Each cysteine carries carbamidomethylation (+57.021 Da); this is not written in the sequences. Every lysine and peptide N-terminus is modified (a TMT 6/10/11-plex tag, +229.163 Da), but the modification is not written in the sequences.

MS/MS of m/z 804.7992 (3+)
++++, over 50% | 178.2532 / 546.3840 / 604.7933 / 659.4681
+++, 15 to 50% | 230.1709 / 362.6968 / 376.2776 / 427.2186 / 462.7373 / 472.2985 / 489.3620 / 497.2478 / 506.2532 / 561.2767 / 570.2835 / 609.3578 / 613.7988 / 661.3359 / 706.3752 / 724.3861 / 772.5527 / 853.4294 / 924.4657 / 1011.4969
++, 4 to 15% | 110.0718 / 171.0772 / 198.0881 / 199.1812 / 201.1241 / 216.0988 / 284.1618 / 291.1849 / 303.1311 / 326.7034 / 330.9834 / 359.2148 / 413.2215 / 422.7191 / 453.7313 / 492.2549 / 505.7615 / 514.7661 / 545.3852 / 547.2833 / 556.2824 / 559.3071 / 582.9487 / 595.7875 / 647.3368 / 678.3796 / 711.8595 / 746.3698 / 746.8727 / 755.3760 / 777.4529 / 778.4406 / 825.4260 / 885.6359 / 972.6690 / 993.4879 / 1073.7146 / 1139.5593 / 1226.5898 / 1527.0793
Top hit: ELHDEASQSLTSLILGLK
Confidence: 99%
Modifications: only the fixed ones
Elemental formula: C101[13C]8H184N24[15N]2O34
Mass error: +3.3 ppm
Explained intensity: 77%
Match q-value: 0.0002
Taxon: Desulfitobacterium hafniense
Residues the ladder does not order: none
Ions assigned: y3 (546.3840) | b9-H2O 2+ (604.7933) | y4 (659.4681) | b9 2+ (613.7988) | b6 2+ (462.7373) | y1 (376.2776) | b5 2+ (427.2186) | tag ion (230.1709) | y2 (489.3620) | b4 2+ (362.6968) | b4-H2O (706.3752) | b7-H2O 2+ (497.2478) | b8-H2O 2+ (561.2767) | b5 (853.4294) | b4 (724.3861) | y5 (772.5527) | b7 2+ (506.2532) | b2 (472.2985) | b6 (924.4657) | b8 2+ (570.2835) | b3 (609.3578) | b10-H2O 2+ (661.3359) | b7 (1011.4969) | b7-H2O (993.4879) | b11-H2O 2+ (711.8595) | y7 (972.6690) | b1 (359.2148) | b8 (1139.5593) | y8 (1073.7146) | SQ internal (216.0988) | b12-H2O 2+ (755.3760) | b9 (1226.5898) | imm(H) (110.0718) | y6 (885.6359) | SQ-H2O internal (198.0881) | SL internal (201.1241) | SQS internal (303.1311) | b6-H2O 2+ (453.7313)

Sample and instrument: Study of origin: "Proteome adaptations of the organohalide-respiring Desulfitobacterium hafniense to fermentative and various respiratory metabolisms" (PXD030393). The sample is from Desulfitobacterium hafniense DCB-2. Experimental condition: strain: DCB-2; material: cells; extract: OFF-Gel peptide fraction; fraction: 02. The enzyme used for digestion was trypsin. Fragment spectra were generated by HCD and measured on Orbitrap Fusion Lumos.